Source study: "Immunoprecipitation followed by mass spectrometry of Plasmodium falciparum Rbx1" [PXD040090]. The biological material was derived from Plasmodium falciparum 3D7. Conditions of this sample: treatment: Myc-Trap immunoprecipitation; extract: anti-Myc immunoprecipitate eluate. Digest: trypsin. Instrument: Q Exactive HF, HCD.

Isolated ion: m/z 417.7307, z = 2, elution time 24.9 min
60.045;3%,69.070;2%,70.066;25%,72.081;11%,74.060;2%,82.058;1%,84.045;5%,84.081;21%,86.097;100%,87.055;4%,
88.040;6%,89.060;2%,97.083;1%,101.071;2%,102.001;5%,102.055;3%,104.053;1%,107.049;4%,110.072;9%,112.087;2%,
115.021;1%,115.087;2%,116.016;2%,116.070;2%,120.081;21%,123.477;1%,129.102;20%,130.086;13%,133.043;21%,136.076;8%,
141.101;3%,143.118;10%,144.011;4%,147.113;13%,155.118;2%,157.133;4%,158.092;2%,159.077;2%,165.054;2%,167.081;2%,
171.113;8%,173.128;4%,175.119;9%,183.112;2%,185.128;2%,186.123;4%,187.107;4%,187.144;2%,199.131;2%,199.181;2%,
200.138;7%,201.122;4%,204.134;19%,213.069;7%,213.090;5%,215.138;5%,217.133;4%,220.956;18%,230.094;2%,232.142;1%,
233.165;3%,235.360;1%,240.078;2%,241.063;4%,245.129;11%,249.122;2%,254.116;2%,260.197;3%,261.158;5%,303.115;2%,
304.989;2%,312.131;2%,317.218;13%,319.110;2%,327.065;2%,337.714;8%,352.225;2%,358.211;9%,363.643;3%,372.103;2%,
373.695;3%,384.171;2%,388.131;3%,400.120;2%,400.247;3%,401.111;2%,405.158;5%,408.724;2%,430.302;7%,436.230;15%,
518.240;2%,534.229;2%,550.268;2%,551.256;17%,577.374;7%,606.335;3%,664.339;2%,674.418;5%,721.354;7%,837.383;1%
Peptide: C[+57.0215]PFLLGK (0.99)
Chemical formula: C39H63N9O9S
Cleavages seen: 6 of 6
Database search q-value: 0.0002
Species: Plasmodium falciparum
Order taken from the database: none
Fragment ions: imm. L/I at 86.097, imm. P at 70.066, imm. F at 120.081, a1 at 133.043, imm. K-NH3 at 84.081, y1-H2O at 129.102, y2 at 204.134, y3 at 317.218, y1 at 147.113, y1-NH3 at 130.086, int PF at 245.129, int LG-CO at 143.118, int PFL at 358.211, int LG at 171.113, y6 2+ at 337.714, y4 at 430.302, y5 at 577.374, b3 at 405.158, y6 at 674.418, int FL at 261.158, int PF-CO at 217.133, y2-H2O at 186.123, y2-NH3 at 187.107, int FL-CO at 233.165, b2-H2O at 240.078, a2 at 230.094, parent-H2O 2+ at 408.724, b4 at 518.240